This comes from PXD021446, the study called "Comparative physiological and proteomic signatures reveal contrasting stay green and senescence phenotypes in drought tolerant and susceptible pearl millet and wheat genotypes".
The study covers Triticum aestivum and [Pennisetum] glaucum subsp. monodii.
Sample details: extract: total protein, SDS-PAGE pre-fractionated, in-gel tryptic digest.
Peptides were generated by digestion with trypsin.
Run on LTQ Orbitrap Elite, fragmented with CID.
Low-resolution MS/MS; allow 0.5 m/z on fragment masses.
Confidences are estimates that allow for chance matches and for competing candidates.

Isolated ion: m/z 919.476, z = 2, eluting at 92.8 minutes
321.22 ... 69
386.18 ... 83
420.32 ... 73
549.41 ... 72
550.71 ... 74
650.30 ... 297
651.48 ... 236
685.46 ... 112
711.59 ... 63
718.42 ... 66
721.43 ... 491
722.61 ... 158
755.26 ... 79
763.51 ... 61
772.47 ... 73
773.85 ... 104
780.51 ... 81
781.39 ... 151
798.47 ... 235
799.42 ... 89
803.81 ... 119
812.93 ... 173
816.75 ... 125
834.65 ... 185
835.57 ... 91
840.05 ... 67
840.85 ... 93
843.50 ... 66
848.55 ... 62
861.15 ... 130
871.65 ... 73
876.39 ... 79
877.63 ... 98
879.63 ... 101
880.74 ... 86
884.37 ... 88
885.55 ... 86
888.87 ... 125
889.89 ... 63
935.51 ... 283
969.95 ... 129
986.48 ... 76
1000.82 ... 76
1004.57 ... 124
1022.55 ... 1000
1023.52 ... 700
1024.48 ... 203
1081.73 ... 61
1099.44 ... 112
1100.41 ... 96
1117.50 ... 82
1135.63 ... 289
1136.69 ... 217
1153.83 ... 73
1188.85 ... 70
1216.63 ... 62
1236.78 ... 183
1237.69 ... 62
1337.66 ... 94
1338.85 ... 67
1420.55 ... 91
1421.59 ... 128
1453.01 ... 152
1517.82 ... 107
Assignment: DVK[Carbamyl]DTTISTLATEVSSK
Probability correct: 0.90
PTMs: carbamylation on K3 | Explained intensity: 59% | Bonds covered: 12 of 16 | Residues whose order the peaks leave open: D1-K3, S15-K17
Peak assignments:
- y10, 1022.55
- y10 isotope, 1023.52
- y7, 721.43
- y6, 650.30
- y11, 1135.63
- y9, 935.51
- b7-H2O, 798.47
- y11 isotope, 1136.69
- y8, 834.65
- y12, 1236.78
- y7 isotope, 722.61
- y14, 1453.01
- b9, 1004.57
- b6-H2O, 685.46
- b14, 1517.82
- y13, 1337.66
- y8 isotope, 835.57
- b3, 386.18
- b10, 1117.50
- b9-H2O, 986.48
- y4, 420.32
- y5, 549.41
- b11, 1188.85
- y3, 321.22
- y13 isotope, 1338.85
- y12 isotope, 1237.69